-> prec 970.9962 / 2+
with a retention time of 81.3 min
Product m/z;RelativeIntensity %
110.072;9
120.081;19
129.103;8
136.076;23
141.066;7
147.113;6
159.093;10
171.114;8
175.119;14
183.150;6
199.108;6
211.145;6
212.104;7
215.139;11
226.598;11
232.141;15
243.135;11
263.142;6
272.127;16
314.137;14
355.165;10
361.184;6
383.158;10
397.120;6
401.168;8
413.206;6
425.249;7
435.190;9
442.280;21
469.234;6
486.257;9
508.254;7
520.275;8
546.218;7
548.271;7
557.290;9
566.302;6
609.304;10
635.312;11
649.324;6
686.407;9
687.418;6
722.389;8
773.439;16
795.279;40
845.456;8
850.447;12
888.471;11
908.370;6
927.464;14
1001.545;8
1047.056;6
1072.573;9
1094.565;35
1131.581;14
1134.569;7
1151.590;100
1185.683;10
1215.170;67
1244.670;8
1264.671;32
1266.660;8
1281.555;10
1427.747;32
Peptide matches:
  IEN[Deamidated]GVYLGPFGALTFEGR [95%]
Modifications: deamidation on N3 | Monoisotopic mass: 1939.9680 Da | Error: +5.1 ppm | Explained intensity: 47% | Cleavages seen: 12 of 17 | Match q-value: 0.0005 | Order not shown by the fragments: I1-E2, N3-V5, P9-F10, G11-A12
Fragment annotation: imm(F) = 120.081, imm(Y) = 136.076, int. LG = 171.114, y1+ = 175.119, a2+ = 215.139, y2+ = 232.141, b2+ = 243.135, int. VY = 263.142, int. N[Deamidated]GV = 272.127, y3+ = 361.184, int. EN[Deamidated]GV = 401.168, int. N[Deamidated]GVY = 435.190, y4+ = 508.254, y5+ = 609.304, y6+ = 722.389, y8+ = 850.447, b9-NH3+ = 927.464, y10+ = 1094.565, y11-NH3+ = 1134.569, y11+ = 1151.590, y12+ = 1264.671, y13+ = 1427.747

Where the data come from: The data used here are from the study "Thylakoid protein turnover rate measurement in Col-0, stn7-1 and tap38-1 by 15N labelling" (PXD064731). The sample originates from Arabidopsis thaliana. Digestion: trypsin. Acquired on Orbitrap Exploris 240 with HCD.